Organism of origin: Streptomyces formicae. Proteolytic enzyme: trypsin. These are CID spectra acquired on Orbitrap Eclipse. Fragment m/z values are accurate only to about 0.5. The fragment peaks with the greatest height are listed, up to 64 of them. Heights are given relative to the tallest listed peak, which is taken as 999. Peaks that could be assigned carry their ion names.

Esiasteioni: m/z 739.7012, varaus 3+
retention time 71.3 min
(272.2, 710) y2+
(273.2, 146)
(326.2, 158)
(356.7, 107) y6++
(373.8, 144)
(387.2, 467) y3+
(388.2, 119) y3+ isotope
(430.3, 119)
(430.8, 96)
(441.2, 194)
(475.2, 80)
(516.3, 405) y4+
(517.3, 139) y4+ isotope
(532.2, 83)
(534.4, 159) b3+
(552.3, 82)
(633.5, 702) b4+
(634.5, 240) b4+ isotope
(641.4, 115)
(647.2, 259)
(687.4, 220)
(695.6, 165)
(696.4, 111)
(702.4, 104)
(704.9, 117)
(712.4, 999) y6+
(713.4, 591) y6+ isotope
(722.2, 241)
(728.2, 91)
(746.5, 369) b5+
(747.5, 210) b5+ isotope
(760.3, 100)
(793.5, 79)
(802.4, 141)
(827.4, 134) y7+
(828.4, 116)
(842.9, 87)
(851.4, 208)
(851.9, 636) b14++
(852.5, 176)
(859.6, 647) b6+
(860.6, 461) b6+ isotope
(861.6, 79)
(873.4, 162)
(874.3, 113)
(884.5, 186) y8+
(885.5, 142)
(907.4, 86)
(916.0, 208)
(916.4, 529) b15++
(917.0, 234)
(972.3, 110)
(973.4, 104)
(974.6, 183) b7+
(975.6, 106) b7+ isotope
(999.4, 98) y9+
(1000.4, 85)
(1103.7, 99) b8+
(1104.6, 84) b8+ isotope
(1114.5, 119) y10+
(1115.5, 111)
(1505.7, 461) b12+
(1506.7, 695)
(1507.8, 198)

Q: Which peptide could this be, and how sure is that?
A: (+304.21)-SAAVLLDEDDGDPVEDPR 99%

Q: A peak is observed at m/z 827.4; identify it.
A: Identity of m/z 827.4: y7+ - the last 7 residues (DPVEDPR), charge 1+.

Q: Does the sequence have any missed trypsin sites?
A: None were missed.

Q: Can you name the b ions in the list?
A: b3, b4, b5, b6, b7, b8, b12, b14 and b15.